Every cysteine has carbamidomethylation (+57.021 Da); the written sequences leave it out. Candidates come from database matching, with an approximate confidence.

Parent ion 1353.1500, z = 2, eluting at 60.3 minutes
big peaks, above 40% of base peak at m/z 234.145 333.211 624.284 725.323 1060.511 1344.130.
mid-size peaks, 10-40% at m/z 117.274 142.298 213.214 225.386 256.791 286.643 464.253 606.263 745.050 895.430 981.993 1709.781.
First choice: AQTGLDIREFYGQTETGLTCMVSK
Estimated confidence: strong, 90%
Modified residues: only the fixed ones
Theoretical neutral mass: 2704.2837 Da
Precursor error: +0.7 ppm
Cleavages seen: 8 of 23
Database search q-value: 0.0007
Neutral mass: 2704.285 Da
Stretches of unproven order: A1-D6, I7-E15, G17-L18, S23-K24
Fragment ions: y2 at 234.145 | y3 at 333.211 | y4 at 464.253 | y5-H2O at 606.263 | y5 at 624.284 | y6 at 725.323 | y8 at 895.430 | b18-H2O++ at 981.993 | y18++ at 1060.511 | precursor-H2O++ at 1344.130 | b15 at 1709.781

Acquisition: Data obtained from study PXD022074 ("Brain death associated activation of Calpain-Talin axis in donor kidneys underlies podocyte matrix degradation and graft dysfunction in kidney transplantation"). Sampled organism(s): Homo sapiens. The sample: run type: fraction series; material: kidney cortex biopsy, pooled; fraction: gel slice 12. Proteins were proteolysed with trypsin. Instrument: Q Exactive HF.